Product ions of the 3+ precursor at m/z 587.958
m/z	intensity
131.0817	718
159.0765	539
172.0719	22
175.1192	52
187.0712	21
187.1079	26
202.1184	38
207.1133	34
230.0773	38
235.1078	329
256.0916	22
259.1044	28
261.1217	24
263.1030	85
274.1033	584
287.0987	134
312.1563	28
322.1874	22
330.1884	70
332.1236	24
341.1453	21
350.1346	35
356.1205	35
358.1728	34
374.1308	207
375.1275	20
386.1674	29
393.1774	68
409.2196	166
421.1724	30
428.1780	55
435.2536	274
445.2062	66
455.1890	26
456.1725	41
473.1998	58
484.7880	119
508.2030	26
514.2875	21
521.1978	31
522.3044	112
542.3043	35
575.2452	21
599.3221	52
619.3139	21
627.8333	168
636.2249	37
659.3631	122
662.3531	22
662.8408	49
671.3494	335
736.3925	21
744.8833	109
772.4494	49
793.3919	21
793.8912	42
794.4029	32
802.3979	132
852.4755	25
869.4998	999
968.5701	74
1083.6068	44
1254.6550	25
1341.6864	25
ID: SADFSGNDVPLHISFR (prob. 99%)
Modified residues: none
Elemental formula: C78H116N22O25
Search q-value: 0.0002
Protein match: Lec-1 (WBGene00097500, A0A2A6CVY6)
Position in protein: 1485-1500
Measured neutral mass: 1760.852 Da
Fragment matches:
mz,ion
131.0817,a2
159.0765,b2
172.0719,GN internal
175.1192,y1
187.0712,AD internal
207.1133,FS-28 internal
230.0773,ND internal
235.1078,FS internal
256.0916,b3-18
259.1044,SGN internal
263.1030,DF internal
274.1033,b3
287.0987,GND internal
312.1563,DVP internal
322.1874,y2
330.1884,y5^2+
332.1236,DFS-18 internal
350.1346,DFS internal
374.1308,SGND internal
386.1674,GNDV internal
393.1774,a4
409.2196,y3
421.1724,b4
435.2536,y7^2+
484.7880,y8^2+
508.2030,b5
522.3044,y4
542.3043,y9^2+
599.3221,y10^2+
619.3139,y11-17^2+
627.8333,y11^2+
659.3631,y5
662.8408,y12-17^2+
671.3494,y12^2+
744.8833,y13^2+
772.4494,y6
793.3919,y14-18^2+
793.8912,y14-17^2+
802.3979,y14^2+
852.4755,y7-17
869.4998,y7
968.5701,y8
1254.6550,y11
1341.6864,y12

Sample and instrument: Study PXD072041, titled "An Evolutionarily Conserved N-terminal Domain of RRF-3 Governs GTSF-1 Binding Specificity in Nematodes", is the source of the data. The study covers Caenorhabditis briggsae and Pristionchus pacificus. Gravid adult lysate immunoprecipitation; short SDS-PAGE run, in-gel trypsin digestion, StageTip desalting; nano-LC C18 94 min gradient on Q Exactive Plus, top 10 data-dependent acquisition, label-free quantification with MaxQuant. Sample details: material: whole animals (gravid adults); genotype: wild type; treatment: IgG control (rabbit IgG); time: adult; extract: immunoprecipitation. Enzyme: trypsin. Instrument and fragmentation method: Q Exactive Plus, HCD.